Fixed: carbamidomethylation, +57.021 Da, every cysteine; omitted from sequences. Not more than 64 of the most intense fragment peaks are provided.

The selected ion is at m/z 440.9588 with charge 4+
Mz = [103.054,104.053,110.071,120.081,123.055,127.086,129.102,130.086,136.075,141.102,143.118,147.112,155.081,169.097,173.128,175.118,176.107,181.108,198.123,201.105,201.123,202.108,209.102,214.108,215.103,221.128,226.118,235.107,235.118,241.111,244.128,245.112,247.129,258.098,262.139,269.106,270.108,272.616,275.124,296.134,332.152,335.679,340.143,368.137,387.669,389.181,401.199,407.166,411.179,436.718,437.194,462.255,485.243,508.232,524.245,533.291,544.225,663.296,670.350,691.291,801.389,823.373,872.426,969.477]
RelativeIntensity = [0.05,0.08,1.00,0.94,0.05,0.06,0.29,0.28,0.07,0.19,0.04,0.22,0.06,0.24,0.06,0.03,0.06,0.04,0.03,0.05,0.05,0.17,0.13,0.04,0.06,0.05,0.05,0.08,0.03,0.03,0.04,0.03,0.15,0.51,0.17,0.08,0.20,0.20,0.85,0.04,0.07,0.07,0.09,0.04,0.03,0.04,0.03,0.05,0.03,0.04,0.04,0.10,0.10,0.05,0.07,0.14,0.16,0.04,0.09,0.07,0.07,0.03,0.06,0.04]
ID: HHPGDFTPAMHASLDK - high
Molecular formula: C77H113N23O23S | Precursor mass error: -2.2 ppm | Matched intensity: 82% | Bond coverage: 12 of 15 | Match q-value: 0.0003
Assigned peaks: immonium M at 104.053, immonium H at 110.071, immonium F at 120.081, internal PG-CO at 127.086, y1-H2O at 129.102, y1-NH3 at 130.086, internal PA-CO at 141.102, y1 at 147.112, internal PG at 155.081, internal PA at 169.097, internal SL-CO at 173.128, internal HA-CO at 181.108, internal SL at 201.123, internal HA at 209.102, b4++ at 215.103, internal HP at 235.118, internal MH-CO at 241.111, y2-H2O at 244.128, y2-NH3 at 245.112, a2 at 247.129, y2 at 262.139, internal MH at 269.106, internal PGD at 270.108, b5++ at 272.616, b2 at 275.124, internal HAS at 296.134, y6++ at 335.679, internal AMH at 340.143, b7-H2O++ at 387.669, y7++ at 401.199, internal HPGD at 407.166, internal AMHA at 411.179, y8++ at 436.718, internal PAMH at 437.194, y4 at 462.255, y9++ at 485.243, internal PAMHA at 508.232, y5 at 533.291, b5 at 544.225, a6 at 663.296, y6 at 670.350, b6 at 691.291, y7 at 801.389, y8 at 872.426, y9 at 969.477

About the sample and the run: The biological material was derived from Rattus norvegicus. Sample conditions: method: nanoLC-MS/MS, data-dependent acquisition, label-free. Protein cleavage by trypsin.